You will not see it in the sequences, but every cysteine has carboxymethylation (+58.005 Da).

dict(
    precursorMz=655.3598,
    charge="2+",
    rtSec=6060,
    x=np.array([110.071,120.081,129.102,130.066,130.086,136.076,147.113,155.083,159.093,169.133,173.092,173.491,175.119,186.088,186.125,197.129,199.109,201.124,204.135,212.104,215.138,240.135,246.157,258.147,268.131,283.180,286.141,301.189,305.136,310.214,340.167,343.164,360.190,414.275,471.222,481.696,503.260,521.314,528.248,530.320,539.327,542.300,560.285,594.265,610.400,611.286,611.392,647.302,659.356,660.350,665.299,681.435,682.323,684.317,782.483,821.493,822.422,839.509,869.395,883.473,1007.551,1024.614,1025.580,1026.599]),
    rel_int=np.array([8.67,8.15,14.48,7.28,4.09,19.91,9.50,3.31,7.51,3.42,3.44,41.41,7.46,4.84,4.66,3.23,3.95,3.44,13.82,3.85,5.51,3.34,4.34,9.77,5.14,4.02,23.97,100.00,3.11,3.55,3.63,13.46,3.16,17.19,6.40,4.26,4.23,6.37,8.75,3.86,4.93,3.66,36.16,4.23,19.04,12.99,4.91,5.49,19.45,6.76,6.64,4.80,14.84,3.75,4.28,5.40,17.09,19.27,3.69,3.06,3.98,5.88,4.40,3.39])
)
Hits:
#1 (+27.99)-GSLGQGTAPVLPGK, probability 85%
Molecular formula: C57H96N16O19
Theoretical neutral mass: 1308.7038 Da
Bonds covered: 10 of 13
Species: Homo sapiens
Measured neutral mass: 1308.705 Da
Peaks accounted for:
129.102 → y1-H2O
130.086 → y1-NH3
147.113 → y1
155.083 → internal PG
169.133 → internal PV-CO
173.092 → internal TA
186.088 → internal GQ
186.125 → y2-H2O
197.129 → internal PV
201.124 → internal SL
204.135 → y2
258.147 → a3
268.131 → b3-H2O
283.180 → y3-H2O
286.141 → b3
301.189 → y3
310.214 → internal PVL
343.164 → b4
414.275 → y4
471.222 → b5
528.248 → b6
610.400 → y6
611.286 → b7-H2O
681.435 → y7
682.323 → b8-H2O
782.483 → y8
821.493 → y9-H2O
839.509 → y9
1007.551 → y11-NH3

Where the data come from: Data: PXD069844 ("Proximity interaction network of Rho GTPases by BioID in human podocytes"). Sample source (organism): Homo sapiens. BioID proximity labelling in immortalized human podocytes with BirA-tagged RhoA, Rac1 and Cdc42 baits. Baits cover wild-type, nucleotide-free and constitutively active forms to map interactors of each nucleotide state. Sample conditions: material: immortalized podocytes, streptavidin pulldown; treatment: BioID bait Rac1; genotype: wild type. The peptides come from proteins digested with trypsin. Tandem mass spectra were obtained on Orbitrap Fusion.